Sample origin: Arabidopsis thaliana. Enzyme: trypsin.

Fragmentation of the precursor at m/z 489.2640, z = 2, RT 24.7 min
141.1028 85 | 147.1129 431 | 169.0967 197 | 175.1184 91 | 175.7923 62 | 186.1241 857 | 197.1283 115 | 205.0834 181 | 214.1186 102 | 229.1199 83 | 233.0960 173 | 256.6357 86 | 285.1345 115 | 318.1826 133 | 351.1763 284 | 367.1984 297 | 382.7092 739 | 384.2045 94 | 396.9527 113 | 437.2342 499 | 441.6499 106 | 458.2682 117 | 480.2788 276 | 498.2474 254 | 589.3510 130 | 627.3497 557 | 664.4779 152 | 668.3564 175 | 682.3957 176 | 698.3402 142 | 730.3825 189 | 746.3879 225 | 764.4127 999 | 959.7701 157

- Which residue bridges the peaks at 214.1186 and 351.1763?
  Peak-to-peak difference 137.0577; matches histidine (H), residue mass 137.0589.

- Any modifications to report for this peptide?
  No, none.

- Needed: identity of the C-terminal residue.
  Lysine, symbol K.

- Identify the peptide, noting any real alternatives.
  NVHFIGYK
Match confidence: 0.99

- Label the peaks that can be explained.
  147.1129 -> y1, 367.1984 -> y3, 480.2788 -> y4, 627.3497 -> y5, 764.4127 -> y6, 382.7092 -> y6++, 214.1186 -> b2, 351.1763 -> b3, 498.2474 -> b4, 668.3564 -> b6, 186.1241 -> a2, 285.1345 -> internal HF, 318.1826 -> internal FIG, 384.2045 -> internal VHF

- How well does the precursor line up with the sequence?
  The deviation from the calculated m/z of 489.2638 is +0.4 ppm.

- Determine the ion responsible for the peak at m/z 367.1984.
  m/z 367.1984 is y3: the last 3 residues (GYK), charge 1+.

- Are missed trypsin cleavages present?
  No missed cleavages.

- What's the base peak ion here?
  The ion observed at m/z 764.4127 is y6. It represents the last 6 residues (HFIGYK), charge 1+.